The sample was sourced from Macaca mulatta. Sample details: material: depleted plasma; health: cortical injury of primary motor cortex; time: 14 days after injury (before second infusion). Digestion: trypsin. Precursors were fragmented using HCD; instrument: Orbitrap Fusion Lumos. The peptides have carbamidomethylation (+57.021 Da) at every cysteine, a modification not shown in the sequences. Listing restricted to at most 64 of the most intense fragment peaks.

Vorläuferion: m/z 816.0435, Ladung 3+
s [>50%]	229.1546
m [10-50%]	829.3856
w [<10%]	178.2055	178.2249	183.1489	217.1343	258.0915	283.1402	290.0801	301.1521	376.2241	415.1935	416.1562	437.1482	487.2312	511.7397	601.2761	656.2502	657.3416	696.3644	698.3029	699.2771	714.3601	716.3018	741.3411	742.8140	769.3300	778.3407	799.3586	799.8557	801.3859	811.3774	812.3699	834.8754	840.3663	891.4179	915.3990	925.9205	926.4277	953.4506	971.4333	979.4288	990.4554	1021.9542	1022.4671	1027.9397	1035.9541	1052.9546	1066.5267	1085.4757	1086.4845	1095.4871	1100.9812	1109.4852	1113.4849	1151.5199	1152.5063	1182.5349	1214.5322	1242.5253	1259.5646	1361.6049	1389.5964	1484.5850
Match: N[+0.9840]GKWNDIPCSSSHLALCEFPI
Confidence: probable
Also possible: none found
Calculated monoisotopic mass: 2445.1093 Da; Mass error: -0.3 ppm; Explained intensity: 68%; Cleavages seen: 13 of 20; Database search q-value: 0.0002; Precursor neutral mass: 2445.109 Da; Order taken from the database: N1-K3, C9-H13, P20-I21
Matched peaks:
* 229.1546 = y2+
* 376.2241 = y3+
* 301.1521 = b3+
* 487.2312 = b4+
* 601.2761 = b5+
* 716.3018 = b6+
* 829.3856 = b7+
* 415.1935 = b7++
* 926.4277 = b8+
* 742.8140 = b13++
* 799.3586 = b14++
* 834.8754 = b15++
* 891.4179 = b16++
* 971.4333 = b17++
* 1035.9541 = b18++
* 1109.4852 = b19++
* 283.1402 = b3-H2O+
* 699.2771 = b6-NH3+
* 811.3774 = b7-H2O+
* 1242.5253 = b11-H2O+
* 1100.9812 = b19-NH3++
* 801.3859 = a7+
* 258.0915 = int PC
* 290.0801 = int CE
* 416.1562 = int WND
* 437.1482 = int CEF
* 656.2502 = int PCSSSH
* 799.8557 = b14++ iso1